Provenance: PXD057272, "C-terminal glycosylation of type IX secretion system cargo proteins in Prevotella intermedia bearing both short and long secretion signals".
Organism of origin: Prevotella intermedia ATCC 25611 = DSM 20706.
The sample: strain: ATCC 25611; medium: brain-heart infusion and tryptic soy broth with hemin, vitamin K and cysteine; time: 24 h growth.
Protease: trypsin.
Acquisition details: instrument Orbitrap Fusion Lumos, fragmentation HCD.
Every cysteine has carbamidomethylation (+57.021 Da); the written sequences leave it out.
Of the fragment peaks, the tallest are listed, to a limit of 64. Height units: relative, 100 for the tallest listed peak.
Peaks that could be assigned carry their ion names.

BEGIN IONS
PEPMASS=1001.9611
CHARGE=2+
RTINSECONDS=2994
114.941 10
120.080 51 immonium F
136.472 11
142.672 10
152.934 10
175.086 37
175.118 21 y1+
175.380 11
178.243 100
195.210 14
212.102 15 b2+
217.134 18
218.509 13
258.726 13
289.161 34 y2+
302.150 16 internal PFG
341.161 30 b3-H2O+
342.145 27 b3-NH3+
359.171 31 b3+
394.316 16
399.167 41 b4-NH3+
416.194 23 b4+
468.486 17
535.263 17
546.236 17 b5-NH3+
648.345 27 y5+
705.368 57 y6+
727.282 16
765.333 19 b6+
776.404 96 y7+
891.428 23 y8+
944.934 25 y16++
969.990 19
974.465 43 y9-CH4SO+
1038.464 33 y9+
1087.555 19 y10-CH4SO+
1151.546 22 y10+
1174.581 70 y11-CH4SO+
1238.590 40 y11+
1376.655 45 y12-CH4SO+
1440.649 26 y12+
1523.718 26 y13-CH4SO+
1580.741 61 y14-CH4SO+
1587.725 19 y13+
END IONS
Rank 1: NPFGFW(ox)SIM(ox)DAGPYVNR
Reliability: 0.90
Elemental formula: C92H127N23O26S; Calculated mass: 2001.9043 Da; Error: +1.7 ppm; Intensity explained: 74%; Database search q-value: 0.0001; Neutral mass: 2001.908 Da